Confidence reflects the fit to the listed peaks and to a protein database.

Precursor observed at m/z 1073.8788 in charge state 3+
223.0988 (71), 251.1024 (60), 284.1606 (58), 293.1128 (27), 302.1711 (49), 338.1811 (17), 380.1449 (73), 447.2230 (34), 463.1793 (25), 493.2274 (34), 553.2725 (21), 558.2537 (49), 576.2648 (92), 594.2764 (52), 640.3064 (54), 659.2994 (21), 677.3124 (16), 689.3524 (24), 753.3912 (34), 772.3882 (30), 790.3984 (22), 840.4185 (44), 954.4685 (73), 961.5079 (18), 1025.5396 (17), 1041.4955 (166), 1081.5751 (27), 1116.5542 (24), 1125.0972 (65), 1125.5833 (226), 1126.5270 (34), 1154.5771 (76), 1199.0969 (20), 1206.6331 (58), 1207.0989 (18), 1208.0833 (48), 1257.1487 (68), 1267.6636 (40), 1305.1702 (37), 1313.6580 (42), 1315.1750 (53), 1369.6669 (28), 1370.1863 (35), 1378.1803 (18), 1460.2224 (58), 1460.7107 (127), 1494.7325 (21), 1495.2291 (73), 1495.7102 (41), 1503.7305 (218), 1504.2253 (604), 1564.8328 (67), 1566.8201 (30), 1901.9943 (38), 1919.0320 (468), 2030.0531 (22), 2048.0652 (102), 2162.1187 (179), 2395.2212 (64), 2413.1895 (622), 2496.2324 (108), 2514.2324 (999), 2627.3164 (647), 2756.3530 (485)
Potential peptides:
- TISYELTYSNEPTRPTVLLSNSLSSQYR (confidence 0.99)
Calculated mass: 3218.6095 Da; Precursor mass error: +1.6 ppm; Explained intensity: 34%; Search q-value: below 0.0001; Protein's organism: Sordaria macrospora; Order not fixed by the main ion series: T1-S3, T7-Y8, P12-R14, P15-V17, S25-Q26, Y27-R28
What each peak is: [(338.18, "y2"), (553.27, "y4"), (640.31, "y5"), (753.39, "y6"), (840.42, "y7"), (954.47, "y8"), (1041.50, "y9"), (1154.58, "y10"), (1267.66, "y11"), (1564.83, "y14"), (1919.03, "y17"), (2048.07, "y18"), (2162.12, "y19"), (1081.58, "y19^2+"), (1125.10, "y20^2+"), (1257.15, "y22^2+"), (1313.66, "y23^2+"), (1378.18, "y24^2+"), (302.17, "b3"), (594.28, "b5"), (1901.99, "y17-17"), (2030.05, "y18-18"), (1116.55, "y20-17^2+"), (2395.22, "y21-17"), (2496.23, "y22-17"), (1305.17, "y23-17^2+"), (1369.67, "y24-17^2+"), (1494.73, "y26-17^2+"), (284.16, "b3-18"), (447.22, "b4-18"), (576.26, "b5-18"), (689.35, "b6-18"), (790.40, "b7-18"), (380.14, "internal SYE"), (493.23, "internal ISYE"), (1495.23, "y26-17^2+ isotope")]

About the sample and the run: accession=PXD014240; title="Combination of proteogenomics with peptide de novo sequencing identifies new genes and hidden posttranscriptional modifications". Taxonomy: Sordaria macrospora. The sample: strain: R19027 (wild type); genotype: wild type; genome: PRJNA391581; material: mycelium; time: 7 days; medium: BMM liquid medium; method: trypsin digestion, pH 8. Peptides were generated by digestion with trypsin.